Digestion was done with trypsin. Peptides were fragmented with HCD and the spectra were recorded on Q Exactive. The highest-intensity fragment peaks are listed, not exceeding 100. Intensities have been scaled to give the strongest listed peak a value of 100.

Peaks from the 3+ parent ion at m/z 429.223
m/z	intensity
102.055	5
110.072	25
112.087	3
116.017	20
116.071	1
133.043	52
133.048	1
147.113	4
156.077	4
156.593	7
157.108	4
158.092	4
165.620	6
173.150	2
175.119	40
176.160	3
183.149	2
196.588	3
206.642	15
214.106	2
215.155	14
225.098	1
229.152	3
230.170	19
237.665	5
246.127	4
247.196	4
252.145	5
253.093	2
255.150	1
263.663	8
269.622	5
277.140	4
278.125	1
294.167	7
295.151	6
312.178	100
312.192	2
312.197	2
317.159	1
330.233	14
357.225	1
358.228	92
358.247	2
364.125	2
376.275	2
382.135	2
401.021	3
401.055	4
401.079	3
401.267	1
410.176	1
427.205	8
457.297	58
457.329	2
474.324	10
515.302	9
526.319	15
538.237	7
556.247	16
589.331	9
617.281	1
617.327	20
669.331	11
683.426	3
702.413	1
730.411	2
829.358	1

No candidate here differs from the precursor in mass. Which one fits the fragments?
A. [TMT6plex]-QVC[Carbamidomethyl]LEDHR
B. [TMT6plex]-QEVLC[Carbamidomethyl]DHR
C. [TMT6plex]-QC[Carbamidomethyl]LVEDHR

Answer: A, [TMT6plex]-QVC[Carbamidomethyl]LEDHR. b and y ion matches: 12 for A, 6 for B and 8 for C.

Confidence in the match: 99%
Identified fragments: 175.12 y1, 312.18 y2, 156.59 y2^2+, 427.21 y3, 214.11 y3^2+, 556.25 y4, 669.33 y5, 829.36 y6, 358.23 b1, 457.30 b2, 617.33 b3, 730.41 b4, 157.11 y1-H2O, 158.09 y1-NH3, 294.17 y2-H2O, 295.15 y2-NH3, 410.18 y3-NH3, 538.24 y4-H2O, 269.62 y4-H2O^2+, 330.23 a1, 589.33 a3, 702.41 a4, 225.10 internal DH-CO, 253.09 internal DH, 364.13 internal EDH-H2O, 382.14 internal EDH, 102.06 imm E, 110.07 imm H, 112.09 imm R-NH3, 133.04 imm C(cam), 230.17 whole tag